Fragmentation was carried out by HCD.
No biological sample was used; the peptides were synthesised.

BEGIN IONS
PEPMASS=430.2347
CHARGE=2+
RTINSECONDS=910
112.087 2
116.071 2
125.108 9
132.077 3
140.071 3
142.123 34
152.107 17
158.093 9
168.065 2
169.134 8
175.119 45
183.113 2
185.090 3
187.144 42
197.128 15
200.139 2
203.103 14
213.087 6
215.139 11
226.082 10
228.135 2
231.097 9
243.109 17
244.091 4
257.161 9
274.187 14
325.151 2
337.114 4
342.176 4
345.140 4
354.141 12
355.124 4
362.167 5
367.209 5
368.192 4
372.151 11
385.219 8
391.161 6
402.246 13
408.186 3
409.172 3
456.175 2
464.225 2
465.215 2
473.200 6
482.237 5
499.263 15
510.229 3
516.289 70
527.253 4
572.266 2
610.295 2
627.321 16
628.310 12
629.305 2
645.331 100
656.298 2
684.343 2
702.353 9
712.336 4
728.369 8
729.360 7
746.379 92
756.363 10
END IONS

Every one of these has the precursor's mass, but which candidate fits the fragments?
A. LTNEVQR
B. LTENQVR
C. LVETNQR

(B)
b and y ions with a match: 5 for A, 7 for B and 2 for C.

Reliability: confident, 99%
Explained peaks: imm R-NH3 = 112.087; y1-NH3+ = 158.093; y1+ = 175.119; a2+ = 187.144; b2-H2O+ = 197.128; internal-QV-CO = 200.139; internal-TE-CO = 203.103; internal-TE-H2O = 213.087; b2+ = 215.139; internal-EN-H2O = 226.082; internal-QV = 228.135; internal-TE = 231.097; internal-NQ = 243.109; internal-EN = 244.091; y2-NH3+ = 257.161; y2+ = 274.187; internal-NQV = 342.176; internal-TEN = 345.140; internal-ENQ-H2O = 354.141; internal-ENQ = 372.151; y3-NH3+ = 385.219; y3+ = 402.246; internal-TENQ = 473.200; y4-NH3+ = 499.263; y4+ = 516.289; y5-H2O+ = 627.321; y5-NH3+ = 628.310; y5+ = 645.331; y6-H2O+ = 728.369; y6+ = 746.379